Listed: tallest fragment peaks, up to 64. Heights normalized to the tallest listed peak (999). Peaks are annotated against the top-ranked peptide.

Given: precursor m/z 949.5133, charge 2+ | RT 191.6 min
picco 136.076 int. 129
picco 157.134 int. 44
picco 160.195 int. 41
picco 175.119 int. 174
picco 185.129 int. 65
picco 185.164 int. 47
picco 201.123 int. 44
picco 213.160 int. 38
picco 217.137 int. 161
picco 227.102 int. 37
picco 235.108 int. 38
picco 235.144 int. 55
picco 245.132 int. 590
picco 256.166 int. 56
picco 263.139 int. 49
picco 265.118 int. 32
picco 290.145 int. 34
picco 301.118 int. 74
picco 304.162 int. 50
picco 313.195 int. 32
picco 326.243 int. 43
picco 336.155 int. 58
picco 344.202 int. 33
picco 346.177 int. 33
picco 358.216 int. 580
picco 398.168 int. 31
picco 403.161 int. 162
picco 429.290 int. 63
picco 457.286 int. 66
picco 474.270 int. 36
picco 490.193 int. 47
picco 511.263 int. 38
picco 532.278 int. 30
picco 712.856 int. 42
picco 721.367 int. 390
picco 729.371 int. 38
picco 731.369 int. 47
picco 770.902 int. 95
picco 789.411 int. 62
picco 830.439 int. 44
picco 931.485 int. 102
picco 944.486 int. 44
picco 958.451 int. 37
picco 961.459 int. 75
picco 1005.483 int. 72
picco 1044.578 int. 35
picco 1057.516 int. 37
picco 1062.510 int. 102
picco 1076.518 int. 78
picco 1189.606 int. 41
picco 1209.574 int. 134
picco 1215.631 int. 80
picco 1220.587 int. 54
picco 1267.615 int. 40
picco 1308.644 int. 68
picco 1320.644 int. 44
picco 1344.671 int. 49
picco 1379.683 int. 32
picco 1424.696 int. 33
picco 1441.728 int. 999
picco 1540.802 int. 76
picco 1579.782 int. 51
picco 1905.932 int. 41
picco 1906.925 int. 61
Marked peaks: 175.119 = y1 | 290.145 = y2 | 474.270 = y4 | 731.369 = y6 | 830.439 = y7 | 931.485 = y8 | 1044.578 = y9 | 1215.631 = y11 | 1344.671 = y12 | 1441.728 = y13 | 721.367 = y13++ | 1540.802 = y14 | 770.902 = y14++ | 245.132 = b2 | 358.216 = b3 | 457.286 = b4 | 1424.696 = y13-NH3 | 712.856 = y13-NH3++ | 217.137 = a2 | 429.290 = a4 | 157.134 = internal-LA-CO | 185.129 = internal-LA | 185.164 = internal-IV-CO | 201.123 = internal-TV | 213.160 = internal-IV | 227.102 = internal-PE | 326.243 = internal-LIV | 398.168 = internal-PEGN
Proposed peptide: MLIVPEGNLTVQELADR
Certainty: secure, 99%
Other contenders: none close
Mods: none; Elemental formula: C82H140N22O27S; Mass error: +7.5 ppm; Specificity: one end was not made by the enzyme; Order not shown by the fragments: M1-L2, G7-N8, Q12-E13, L14-A15

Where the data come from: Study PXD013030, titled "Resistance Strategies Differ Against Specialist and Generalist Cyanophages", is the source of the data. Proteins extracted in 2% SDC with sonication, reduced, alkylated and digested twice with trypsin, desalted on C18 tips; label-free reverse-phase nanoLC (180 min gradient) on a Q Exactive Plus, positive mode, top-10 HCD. Recorded for this sample: organism: Synechococcus; treatment: cyanophage infection. Protease: trypsin. Fragmentation = HCD.